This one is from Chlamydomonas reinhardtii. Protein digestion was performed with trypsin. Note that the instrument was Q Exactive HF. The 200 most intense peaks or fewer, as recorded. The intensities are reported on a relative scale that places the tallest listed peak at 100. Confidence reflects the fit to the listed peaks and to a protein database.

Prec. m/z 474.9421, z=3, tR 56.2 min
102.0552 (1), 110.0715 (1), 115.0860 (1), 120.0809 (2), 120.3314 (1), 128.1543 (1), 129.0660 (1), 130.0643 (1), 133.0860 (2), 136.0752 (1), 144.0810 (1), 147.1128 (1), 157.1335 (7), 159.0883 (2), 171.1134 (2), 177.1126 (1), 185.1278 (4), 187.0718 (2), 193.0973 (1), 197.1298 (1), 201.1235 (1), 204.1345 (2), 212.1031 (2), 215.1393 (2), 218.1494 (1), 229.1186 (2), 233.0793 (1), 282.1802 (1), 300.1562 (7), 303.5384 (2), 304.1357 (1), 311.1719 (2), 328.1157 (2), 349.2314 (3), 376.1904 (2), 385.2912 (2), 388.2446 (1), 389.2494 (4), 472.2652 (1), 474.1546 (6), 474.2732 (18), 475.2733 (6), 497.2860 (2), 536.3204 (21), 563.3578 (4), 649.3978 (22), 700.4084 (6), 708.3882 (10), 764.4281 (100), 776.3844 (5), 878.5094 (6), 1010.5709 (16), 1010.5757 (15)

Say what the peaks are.
147.1128,y1 +K
204.1345,y2 +G
563.3578,y5 +FLV
282.1802,y5 2+
700.4084,y6 +H
1010.5757,y9 +PNV
171.1134,b2 +LG
300.1562,b3 +E
497.2860,y9-NH3 2+
102.0552,imm. E
110.0715,imm. H
120.0809,imm. F

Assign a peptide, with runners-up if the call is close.
LGEIPNVHFLVGK
Estimated probability: 0.99

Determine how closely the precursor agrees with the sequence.
The theoretical value, m/z 474.9416, yields a relative error of +1.0 ppm.

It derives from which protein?
DEK-C domain-containing protein (CHLRE_12g513150v5, A8JH97), residues 78 to 90.